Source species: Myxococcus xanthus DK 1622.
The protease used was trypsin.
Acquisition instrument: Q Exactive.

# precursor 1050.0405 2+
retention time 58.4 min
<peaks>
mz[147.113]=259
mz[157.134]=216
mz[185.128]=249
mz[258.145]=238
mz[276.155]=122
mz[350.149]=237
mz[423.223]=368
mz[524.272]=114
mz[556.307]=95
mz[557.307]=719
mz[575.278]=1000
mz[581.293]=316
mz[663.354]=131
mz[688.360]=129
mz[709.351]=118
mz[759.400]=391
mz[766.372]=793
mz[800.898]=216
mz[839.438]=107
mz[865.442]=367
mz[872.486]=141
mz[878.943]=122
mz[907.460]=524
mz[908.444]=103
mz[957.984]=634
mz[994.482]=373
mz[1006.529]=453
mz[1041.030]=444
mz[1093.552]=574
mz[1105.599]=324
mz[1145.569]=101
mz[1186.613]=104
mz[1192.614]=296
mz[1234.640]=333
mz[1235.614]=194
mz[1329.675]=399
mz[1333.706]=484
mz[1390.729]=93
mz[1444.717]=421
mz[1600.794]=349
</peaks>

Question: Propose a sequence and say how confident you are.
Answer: ALTGGVGVDHVVEVGGAGTFEK
Probability: 99%
Not ruled out: n/a

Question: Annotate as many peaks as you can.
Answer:
147.113 → y1
157.134 → a2
185.128 → b2
258.145 → y2-H2O
276.155 → y2
423.223 → y3
524.272 → y4
556.307 → b7
581.293 → y5
709.351 → y7
766.372 → y8
800.898 → y16(2+)
865.442 → y9
878.943 → y18(2+)
907.460 → b10
957.984 → y20(2+)
994.482 → y10
1006.529 → b11
1041.030 → parent-H2O(2+)
1093.552 → y11
1105.599 → b12
1192.614 → y12
1234.640 → b13
1329.675 → y13
1333.706 → b14
1390.729 → b15
1444.717 → y14
1600.794 → y16